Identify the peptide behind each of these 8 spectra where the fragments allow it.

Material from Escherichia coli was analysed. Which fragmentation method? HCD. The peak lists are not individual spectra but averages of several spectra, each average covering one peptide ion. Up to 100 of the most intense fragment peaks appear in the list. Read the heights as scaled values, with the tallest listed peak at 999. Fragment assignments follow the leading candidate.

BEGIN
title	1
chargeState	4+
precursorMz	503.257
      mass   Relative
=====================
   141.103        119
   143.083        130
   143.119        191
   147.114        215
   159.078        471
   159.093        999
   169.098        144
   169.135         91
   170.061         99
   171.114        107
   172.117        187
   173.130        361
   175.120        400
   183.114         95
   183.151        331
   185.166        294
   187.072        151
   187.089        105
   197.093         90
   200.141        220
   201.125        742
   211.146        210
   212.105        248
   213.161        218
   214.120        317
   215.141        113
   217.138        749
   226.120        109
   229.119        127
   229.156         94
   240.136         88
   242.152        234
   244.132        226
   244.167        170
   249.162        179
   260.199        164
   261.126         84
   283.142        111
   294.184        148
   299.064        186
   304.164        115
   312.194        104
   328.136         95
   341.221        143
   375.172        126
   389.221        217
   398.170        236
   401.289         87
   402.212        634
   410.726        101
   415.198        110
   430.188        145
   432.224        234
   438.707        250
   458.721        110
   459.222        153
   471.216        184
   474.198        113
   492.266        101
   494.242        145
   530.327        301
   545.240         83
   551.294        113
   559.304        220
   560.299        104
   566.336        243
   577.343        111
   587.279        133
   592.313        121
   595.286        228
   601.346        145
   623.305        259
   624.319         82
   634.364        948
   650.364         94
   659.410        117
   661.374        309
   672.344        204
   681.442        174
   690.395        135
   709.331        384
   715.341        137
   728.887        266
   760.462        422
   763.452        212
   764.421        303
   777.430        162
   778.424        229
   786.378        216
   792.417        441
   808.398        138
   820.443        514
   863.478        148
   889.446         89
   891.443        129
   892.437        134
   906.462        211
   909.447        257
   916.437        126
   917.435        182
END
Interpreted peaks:
mz,ion
175.12,y(1)
709.33,y(5)
909.45,y(7)
432.22,y(3)
595.29,y(4)
200.14,b(2)
169.10,b(4)-NH3^2
808.40,y(6)
892.44,b(8) isotope
891.44,b(8)
304.16,y(2)
551.29,b(10)^2
415.20,y(3)-NH3
560.30,y(9)^2
183.11,b(2)-NH3
Plausible peptides:
#1 AKPGQDFFPLTVNYQER	0.90
Modifications: none; Formula: C92H136N24O27; Source protein: Polyribonucleotide nucleotidyltransferase (pnp, P05055); Location: 50-66; Residues whose order the peaks leave open: A1-K2, P3-F8, P9-L10

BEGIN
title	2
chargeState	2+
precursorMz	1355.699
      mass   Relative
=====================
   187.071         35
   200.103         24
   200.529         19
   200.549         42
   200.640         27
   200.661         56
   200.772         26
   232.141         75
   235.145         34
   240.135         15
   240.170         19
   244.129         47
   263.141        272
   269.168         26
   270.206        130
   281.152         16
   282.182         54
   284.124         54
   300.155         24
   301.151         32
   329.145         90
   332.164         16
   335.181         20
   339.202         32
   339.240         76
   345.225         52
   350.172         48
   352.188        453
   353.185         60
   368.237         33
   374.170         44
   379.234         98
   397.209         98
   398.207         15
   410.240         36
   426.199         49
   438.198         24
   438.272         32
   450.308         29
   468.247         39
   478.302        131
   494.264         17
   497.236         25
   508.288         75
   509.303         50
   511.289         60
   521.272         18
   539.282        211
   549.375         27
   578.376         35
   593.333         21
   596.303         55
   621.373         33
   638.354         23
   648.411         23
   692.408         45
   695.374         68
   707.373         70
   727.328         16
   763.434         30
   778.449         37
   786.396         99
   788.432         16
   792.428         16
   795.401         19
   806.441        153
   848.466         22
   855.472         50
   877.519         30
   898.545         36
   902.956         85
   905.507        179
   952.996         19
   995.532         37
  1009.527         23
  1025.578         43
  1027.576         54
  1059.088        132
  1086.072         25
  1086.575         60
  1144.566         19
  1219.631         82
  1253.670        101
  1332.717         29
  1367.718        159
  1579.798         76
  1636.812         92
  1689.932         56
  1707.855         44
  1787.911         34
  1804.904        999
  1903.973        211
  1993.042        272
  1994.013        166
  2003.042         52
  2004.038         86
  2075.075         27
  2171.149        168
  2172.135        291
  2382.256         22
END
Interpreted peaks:
mz,ion
2172.14,y(21)
539.28,b(6)
905.51,b(10)
806.44,b(9)
478.30,internal PLPAV
1253.67,y(11)
397.21,internal GEPL
379.23,internal PLPA
329.15,b(4)
2004.04,y(19)
232.14,y(2)
508.29,y(4)
707.37,b(8)
511.29,a(6)
284.12,internal GEP
282.18,internal LPA
345.23,y(3)
855.47,y(7)
426.20,b(5)
692.41,y(6)
1025.58,y(9)
778.45,a(9)
621.37,y(5)
301.15,a(4)
877.52,a(10)
2075.08,y(20)
200.10,b(3)
438.20,internal PAGPD
2382.26,y(23)
521.27,b(6)-H2O
788.43,b(9)-H2O
398.21,a(5)
Plausible peptides:
#1 AAGEPLPAVVPAGPDN(+0.98)PMGLYALYIGR	0.99
Modifications: deamidation on N16; Formula: C124H192N30O36S; Source protein: Probable L,D-transpeptidase YbiS (ybiS, P0AAX8); Location: 163-189; Residues whose order the peaks leave open: A1-G3, P11-N16, P17-M18, G19-L20, G26-R27

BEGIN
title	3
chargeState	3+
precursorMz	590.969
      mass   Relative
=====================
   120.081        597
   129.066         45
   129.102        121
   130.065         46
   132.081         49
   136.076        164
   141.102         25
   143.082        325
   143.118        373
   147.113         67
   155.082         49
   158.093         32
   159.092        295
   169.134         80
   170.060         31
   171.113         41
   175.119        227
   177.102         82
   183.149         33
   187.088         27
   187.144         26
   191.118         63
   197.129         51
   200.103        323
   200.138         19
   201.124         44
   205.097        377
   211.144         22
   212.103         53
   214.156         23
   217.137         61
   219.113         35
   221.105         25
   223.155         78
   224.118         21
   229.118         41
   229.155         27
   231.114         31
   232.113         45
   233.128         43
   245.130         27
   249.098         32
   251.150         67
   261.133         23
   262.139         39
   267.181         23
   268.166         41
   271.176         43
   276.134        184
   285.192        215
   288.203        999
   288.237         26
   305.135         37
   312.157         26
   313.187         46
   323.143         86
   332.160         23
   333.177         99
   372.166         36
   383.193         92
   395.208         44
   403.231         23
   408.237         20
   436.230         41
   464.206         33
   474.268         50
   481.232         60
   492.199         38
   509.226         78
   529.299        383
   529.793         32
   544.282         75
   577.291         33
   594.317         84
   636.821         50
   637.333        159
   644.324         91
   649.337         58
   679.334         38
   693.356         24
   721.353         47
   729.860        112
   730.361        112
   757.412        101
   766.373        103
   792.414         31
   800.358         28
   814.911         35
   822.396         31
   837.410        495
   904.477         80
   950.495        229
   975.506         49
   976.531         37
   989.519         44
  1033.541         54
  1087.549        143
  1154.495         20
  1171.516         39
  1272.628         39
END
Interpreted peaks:
mz,ion
288.20,y(2)
837.41,y(7)
143.12,internal GI-CO
143.08,b(2)
200.10,b(3)
159.09,Imm-W
950.50,y(8)
175.12,y(1)
285.19,a(4)
136.08,Imm-Y
637.33,y(5)
1087.55,y(9)
730.36,y(12)^2 isotope
729.86,y(12)^2
766.37,y(6)
323.14,internal GQH
509.23,internal WGQH
223.16,internal HI-CO
544.28,y(9)^2
251.15,internal HI
636.82,y(11)^2
474.27,y(4)
721.35,y(12)-NH3^2
313.19,b(4)
129.07,internal AG
201.12,internal DL-CO
271.18,y(2)-NH3
171.11,internal GI
436.23,internal GQHI
229.12,internal DL
1272.63,y(11)
372.17,internal WGQ
814.91,y(14)^2
158.09,y(1)-NH3
403.23,y(3)
Plausible peptides:
#1 AAGIWGQHIAEYADLR	0.99
Modifications: none; Formula: C80H119N23O23; Source protein: Anaerobic glycerol-3-phosphate dehydrogenase subunit A (glpA, P0A9C0); Location: 208-223; Residues whose order the peaks leave open: G6-Q7

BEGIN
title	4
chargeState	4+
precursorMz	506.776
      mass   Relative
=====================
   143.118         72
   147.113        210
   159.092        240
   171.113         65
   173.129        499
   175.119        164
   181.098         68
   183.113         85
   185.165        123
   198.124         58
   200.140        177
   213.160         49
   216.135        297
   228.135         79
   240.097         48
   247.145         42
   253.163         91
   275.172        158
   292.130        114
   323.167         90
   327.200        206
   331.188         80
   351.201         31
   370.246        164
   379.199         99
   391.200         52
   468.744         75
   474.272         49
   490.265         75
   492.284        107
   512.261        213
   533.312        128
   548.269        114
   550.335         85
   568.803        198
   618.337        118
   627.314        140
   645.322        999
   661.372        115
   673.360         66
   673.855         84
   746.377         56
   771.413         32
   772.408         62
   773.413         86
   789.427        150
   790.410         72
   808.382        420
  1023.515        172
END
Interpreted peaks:
mz,ion
645.32,y(7)
808.38,y(8)
216.14,internal SK
512.26,y(10)^2
147.11,y(1)
568.80,y(11)^2
200.14,b(2)
1023.52,y(10)
370.25,b(4)
275.17,y(3)
789.43,b(7)
627.31,y(7)-H2O
533.31,b(5)
185.17,internal VI-CO
618.34,y(12)^2
661.37,b(6)
548.27,y(6)
292.13,internal YQ
492.28,b(9)-H2O^2
379.20,internal SKY
323.17,y(7)^2
183.11,b(2)-NH3
673.86,y(13)-NH3^2
331.19,b(6)^2
228.14,internal QV
468.74,y(9)^2
143.12,internal AV-CO
673.36,y(13)-H2O^2
171.11,internal AV
772.41,b(7)-NH3
198.12,internal SK-H2O
391.20,internal VYQ
213.16,internal VI
771.41,b(7)-H2O
Plausible peptides:
#1 AKAVYQQVISKYPGTDGAK	0.99
Modifications: none; Formula: C91H146N24O28; Source protein: Cell division coordinator CpoB (cpoB, P45955); Location: 236-254; Residues whose order the peaks leave open: A1-K2, A3-V4, G14-D16, G17-A18

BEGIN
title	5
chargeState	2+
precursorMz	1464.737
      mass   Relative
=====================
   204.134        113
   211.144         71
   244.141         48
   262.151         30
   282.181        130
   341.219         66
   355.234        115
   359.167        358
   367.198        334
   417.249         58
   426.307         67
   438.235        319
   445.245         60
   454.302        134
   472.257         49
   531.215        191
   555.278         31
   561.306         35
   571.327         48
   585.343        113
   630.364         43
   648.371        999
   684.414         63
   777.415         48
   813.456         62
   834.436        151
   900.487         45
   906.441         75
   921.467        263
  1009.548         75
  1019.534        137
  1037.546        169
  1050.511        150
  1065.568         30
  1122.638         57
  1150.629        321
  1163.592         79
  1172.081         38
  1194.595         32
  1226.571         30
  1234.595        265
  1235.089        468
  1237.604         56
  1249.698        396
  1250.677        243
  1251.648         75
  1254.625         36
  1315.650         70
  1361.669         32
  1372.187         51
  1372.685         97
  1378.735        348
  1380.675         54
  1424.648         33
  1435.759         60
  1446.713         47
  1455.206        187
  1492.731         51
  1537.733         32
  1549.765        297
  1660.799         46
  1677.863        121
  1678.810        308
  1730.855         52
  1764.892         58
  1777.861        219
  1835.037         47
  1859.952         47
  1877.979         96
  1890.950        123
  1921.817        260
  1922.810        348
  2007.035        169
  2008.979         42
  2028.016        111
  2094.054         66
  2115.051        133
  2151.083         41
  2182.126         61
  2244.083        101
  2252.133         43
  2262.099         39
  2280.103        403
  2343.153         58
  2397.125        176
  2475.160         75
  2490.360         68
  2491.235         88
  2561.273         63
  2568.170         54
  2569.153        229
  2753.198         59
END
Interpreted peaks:
mz,ion
648.37,y(6)
1249.70,b(12)
1378.74,b(13)
367.20,y(3)
1150.63,b(11)
438.24,y(4)
921.47,y(9)
1037.55,b(10)
834.44,y(8)
1050.51,y(10)
1019.53,b(10)-H2O
454.30,b(5)
282.18,internal PLA
355.23,b(4)
585.34,b(6)
204.13,y(2)
1372.69,y(26)^2
2491.24,b(24)
1163.59,y(11)
1009.55,a(10)
2475.16,y(23)
211.14,internal PL
426.31,a(5)
684.41,b(7)
813.46,b(8)
445.25,internal PLAY
1435.76,b(14)
1122.64,a(11)
1237.60,b(24)-NH3^2
777.42,y(7)
900.49,b(9)
1361.67,y(13)-NH3
Plausible peptides:
#1 AIIGVMVESHLVEGN(+0.98)QSLESGEPLAYGK	0.70
#2 AIIGVMVESHLVEGNQ(+0.98)SLESGEPLAYGK	0.25
Source protein: Phospho-2-dehydro-3-deoxyheptonate aldolase, Phe-sensitive (aroG, P0AB91); Location: 295-322

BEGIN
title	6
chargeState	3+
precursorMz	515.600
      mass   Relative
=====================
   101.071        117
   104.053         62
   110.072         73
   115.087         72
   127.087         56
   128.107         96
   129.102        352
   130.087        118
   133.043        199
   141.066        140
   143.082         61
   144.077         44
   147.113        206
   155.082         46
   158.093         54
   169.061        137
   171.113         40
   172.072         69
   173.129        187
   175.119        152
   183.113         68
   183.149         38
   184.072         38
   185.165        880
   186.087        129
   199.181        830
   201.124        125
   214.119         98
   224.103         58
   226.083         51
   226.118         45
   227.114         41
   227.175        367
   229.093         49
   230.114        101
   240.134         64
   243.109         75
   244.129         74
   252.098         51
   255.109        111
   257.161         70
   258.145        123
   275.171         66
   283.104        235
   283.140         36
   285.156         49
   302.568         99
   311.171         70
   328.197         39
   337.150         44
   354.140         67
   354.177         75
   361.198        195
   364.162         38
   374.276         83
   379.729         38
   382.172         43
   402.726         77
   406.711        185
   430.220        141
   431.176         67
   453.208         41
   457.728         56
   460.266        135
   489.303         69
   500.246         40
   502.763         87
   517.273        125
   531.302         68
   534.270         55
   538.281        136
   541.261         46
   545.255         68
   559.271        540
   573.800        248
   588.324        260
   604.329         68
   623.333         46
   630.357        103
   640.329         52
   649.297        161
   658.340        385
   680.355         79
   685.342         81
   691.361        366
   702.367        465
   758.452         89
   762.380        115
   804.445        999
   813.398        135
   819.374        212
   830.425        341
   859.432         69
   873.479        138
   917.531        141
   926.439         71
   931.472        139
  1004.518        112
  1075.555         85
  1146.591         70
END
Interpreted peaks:
mz,ion
129.10,y(1)-H2O
573.80,y(10)^2
283.10,b(4)-NH3
147.11,y(1)
873.48,y(7)
169.06,b(2)-NH3
538.28,y(9)^2
186.09,b(2)
517.27,y(4)
258.15,y(2)-NH3
130.09,y(1)-NH3
101.07,Imm-Q
1004.52,y(8)
630.36,y(5)
758.45,y(6)
502.76,y(8)^2
1075.56,y(9)
680.36,y(13)^2
243.11,b(3)
257.16,y(2)-H2O
1146.59,y(10)
275.17,y(2)
104.05,Imm-M
158.09,a(2)
226.08,b(3)-NH3
623.33,y(11)^2
382.17,b(5)-NH3
453.21,b(6)-NH3
500.25,y(4)-NH3
379.73,y(6)^2
Plausible peptides:
#1 ANGGVAAMDKINQQK	0.99
Modifications: none; Formula: C63H109N21O22S; Residues whose order the peaks leave open: A1-N2, N12-Q13

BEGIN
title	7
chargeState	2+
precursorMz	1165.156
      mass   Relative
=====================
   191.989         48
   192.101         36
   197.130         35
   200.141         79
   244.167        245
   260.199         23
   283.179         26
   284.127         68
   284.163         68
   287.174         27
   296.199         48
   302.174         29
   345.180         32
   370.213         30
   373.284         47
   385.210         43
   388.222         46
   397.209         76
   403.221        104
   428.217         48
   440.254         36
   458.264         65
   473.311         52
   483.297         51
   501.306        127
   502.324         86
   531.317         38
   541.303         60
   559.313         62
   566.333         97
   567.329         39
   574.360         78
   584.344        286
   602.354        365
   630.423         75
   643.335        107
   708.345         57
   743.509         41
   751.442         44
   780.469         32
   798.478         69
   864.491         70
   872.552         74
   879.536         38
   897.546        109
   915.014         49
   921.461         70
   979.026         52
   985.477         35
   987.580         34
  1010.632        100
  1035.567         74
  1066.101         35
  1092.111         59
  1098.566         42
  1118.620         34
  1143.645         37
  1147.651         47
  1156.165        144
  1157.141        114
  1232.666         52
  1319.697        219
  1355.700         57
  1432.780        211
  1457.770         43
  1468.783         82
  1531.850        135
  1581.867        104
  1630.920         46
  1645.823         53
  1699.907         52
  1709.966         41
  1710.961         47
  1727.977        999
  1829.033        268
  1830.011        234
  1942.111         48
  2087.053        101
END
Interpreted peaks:
mz,ion
1727.98,y(15)
602.35,b(6)
584.34,b(6)-H2O
1829.03,y(16)
1830.01,y(16) isotope
1319.70,y(11)
1432.78,y(12)
1156.17,precursor-H2O^2
1531.85,y(13)
501.31,b(5)
897.55,b(9)
403.22,internal STLT
1010.63,b(10)
502.32,y(4)
200.14,b(2)
574.36,a(6)
630.42,y(5)
1035.57,b(19)^2
872.55,y(7)
864.49,y(15)^2
798.48,b(8)
284.16,internal STL-H2O
1092.11,b(20)^2
979.03,b(18)^2
1232.67,y(10)
473.31,a(5)
1699.91,b(16)
483.30,b(5)-H2O
915.01,y(16)^2
296.20,internal PVV
1942.11,y(17)
1710.96,y(15)-NH3
373.28,y(3)
388.22,b(4)
1630.92,y(14)
1457.77,b(14)
743.51,y(6)
1709.97,y(15)-H2O
879.54,b(9)-H2O
197.13,internal PV
1118.62,y(9)
987.58,y(8)
780.47,b(8)-H2O
370.21,b(4)-H2O
302.17,internal STL
287.17,b(3)
260.20,y(2)
Plausible peptides:
#1 AKSTLTPVVISNMDEIKELIK	0.99
Modifications: none; Formula: C103H181N25O33S; Source protein: PTS system glucose-specific EIIA component (crr, P69783); Location: 132-152; Residues whose order the peaks leave open: A1-K2

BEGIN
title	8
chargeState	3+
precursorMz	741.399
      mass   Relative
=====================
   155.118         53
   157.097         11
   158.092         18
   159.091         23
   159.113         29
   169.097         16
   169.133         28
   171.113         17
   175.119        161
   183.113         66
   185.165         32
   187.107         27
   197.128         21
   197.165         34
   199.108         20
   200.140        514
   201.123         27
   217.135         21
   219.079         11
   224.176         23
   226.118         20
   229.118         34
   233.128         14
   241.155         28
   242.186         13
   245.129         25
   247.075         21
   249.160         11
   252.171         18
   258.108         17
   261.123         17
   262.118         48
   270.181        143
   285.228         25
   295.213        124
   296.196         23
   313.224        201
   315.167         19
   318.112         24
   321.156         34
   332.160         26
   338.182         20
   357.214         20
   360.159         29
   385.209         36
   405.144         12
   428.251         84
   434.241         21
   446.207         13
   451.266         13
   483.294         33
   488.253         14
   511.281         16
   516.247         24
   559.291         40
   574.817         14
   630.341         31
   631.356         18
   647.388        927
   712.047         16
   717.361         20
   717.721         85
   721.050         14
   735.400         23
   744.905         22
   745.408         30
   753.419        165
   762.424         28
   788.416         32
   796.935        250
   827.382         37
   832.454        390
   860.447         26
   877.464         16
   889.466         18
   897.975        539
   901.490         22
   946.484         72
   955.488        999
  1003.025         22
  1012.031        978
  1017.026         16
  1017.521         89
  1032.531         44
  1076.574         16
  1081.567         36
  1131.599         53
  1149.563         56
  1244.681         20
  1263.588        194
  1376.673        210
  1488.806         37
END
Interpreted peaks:
mz,ion
955.49,y(16)^2
1012.03,y(17)^2
647.39,y(5)
897.98,y(15)^2
200.14,b(2)
832.45,y(14)^2
796.94,y(13)^2
313.22,b(3)
753.42,y(12)^2
175.12,y(1)
295.21,b(3)-H2O
717.72,y(18)^3
428.25,b(4)
946.48,y(16)-H2O^2
183.11,b(2)-NH3
1131.60,y(9)-NH3
1032.53,y(8)-NH3
559.29,b(5)
1488.81,y(12)-NH3
229.12,internal ID
321.16,y(2)-NH3
745.41,y(12)-NH3^2 isotope
360.16,internal IDM
169.13,internal PV-CO
201.12,internal ID-CO
332.16,internal SPF
285.23,a(3)
245.13,internal PF
318.11,internal DMA
735.40,precursor-H2O^3
296.20,b(3)-NH3
1003.03,y(17)-H2O^2
901.49,y(7)-NH3
744.91,y(12)-NH3^2
247.08,internal DM
217.14,internal PF-CO
434.24,y(3)-NH3
197.13,internal PV
338.18,y(2)
357.21,internal KID
717.36,b(7)
1244.68,y(10)-NH3
889.47,y(15)-NH3^2
631.36,y(10)^2
158.09,y(1)-NH3
877.46,b(16)-H2O^2
574.82,y(9)^2
488.25,internal KIDM
242.19,internal KI
451.27,y(3)
405.14,internal DMAS
219.08,internal DM-CO
Plausible peptides:
#1 AKIDMASPFIVMRDPVLYR	0.99
Modifications: none; Formula: C101H164N26O26S2; Source protein: Glutamine--tRNA ligase (glnS, P00962); Location: 175-193; Residues whose order the peaks leave open: P8-F9, V11-D14, P15-V16